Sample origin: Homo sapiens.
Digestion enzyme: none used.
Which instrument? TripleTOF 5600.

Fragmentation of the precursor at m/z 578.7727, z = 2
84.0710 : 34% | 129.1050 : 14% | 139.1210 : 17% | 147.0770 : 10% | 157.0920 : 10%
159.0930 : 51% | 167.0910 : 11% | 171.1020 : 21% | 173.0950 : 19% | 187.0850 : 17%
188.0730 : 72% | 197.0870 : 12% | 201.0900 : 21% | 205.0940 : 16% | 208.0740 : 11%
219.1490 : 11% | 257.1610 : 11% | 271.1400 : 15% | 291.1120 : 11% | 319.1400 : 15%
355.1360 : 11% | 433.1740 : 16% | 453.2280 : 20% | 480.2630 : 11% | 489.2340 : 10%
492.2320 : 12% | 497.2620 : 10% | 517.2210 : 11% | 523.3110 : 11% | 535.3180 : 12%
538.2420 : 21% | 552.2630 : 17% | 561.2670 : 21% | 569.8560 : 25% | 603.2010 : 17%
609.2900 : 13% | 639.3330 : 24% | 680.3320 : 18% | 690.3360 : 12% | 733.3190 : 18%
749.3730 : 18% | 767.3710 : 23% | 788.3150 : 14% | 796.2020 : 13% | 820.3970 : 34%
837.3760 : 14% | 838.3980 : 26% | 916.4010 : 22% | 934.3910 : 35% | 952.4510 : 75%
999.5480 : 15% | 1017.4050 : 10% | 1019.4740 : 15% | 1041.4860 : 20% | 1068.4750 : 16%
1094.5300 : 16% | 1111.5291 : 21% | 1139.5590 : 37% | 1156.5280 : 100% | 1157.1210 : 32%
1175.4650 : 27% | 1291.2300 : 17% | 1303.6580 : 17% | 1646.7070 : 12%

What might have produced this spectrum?
  AELTHGASANW, probability 99%

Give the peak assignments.
205.09	y1
319.14	y2
201.09	b2
609.29	b6
680.33	b7
767.37	b8
838.40	b9
952.45	b10
187.09	y1-H2O
1068.48	y10-NH3
820.40	b9-H2O
173.10	a2
1156.53	prec
159.09	immonium W

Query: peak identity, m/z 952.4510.
The peak at m/z 952.4510 is b10: the first 10 residues (AELTHGASAN), charge 1+.

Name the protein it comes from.
Cadherin-1 (CDH1, P12830), residues 628 to 638.

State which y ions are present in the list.
y1 and y2.